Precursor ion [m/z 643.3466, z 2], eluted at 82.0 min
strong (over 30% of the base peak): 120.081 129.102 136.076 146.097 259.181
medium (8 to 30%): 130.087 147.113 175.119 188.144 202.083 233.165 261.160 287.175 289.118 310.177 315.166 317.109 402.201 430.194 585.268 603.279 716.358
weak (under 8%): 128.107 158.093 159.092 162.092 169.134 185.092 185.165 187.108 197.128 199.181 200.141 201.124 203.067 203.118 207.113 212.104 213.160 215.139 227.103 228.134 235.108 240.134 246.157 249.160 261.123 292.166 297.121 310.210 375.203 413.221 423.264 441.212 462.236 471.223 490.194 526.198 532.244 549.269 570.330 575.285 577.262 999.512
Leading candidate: [+26.0157]-LFDSNIFIYK [90%]
Calculated mass: 1284.6754 Da | Precursor mass error: +2.5 ppm | Share of listed intensity explained: 67% | Bonds covered: 7 of 9 | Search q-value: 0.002 | Protein's organism: Treponema denticola | Order not fixed by the main ion series: L1-F2, S4-N5
Fragment annotation: 120.08 is F immonium, 129.10 is y1-H2O, 130.09 is y1-NH3, 136.08 is Y immonium, 147.11 is y1, 200.14 is int. NI-CO, 202.08 is int. SN, 203.07 is int. DS, 228.13 is int. NI, 233.17 is int. IF-CO, 259.18 is a2, 261.16 is int. IF, 287.18 is b2, 292.17 is y2-H2O, 310.18 is y2, 315.17 is int. SNI, 317.11 is int. DSN, 375.20 is int. NIF, 402.20 is b3, 423.26 is y3, 430.19 is int. DSNI, 462.24 is int. SNIF, 471.22 is b4-H2O, 570.33 is y4, 575.29 is a5, 585.27 is b5-H2O, 603.28 is b5, 716.36 is b6, 999.51 is y8

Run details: This one is from Treponema denticola ATCC 35405. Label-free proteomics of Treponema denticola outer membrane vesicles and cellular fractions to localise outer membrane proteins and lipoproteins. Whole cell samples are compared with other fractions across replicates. Sample conditions: strain: ATCC 35405. Digestion: trypsin. Peptides were fragmented with HCD and the spectra were recorded on Q Exactive.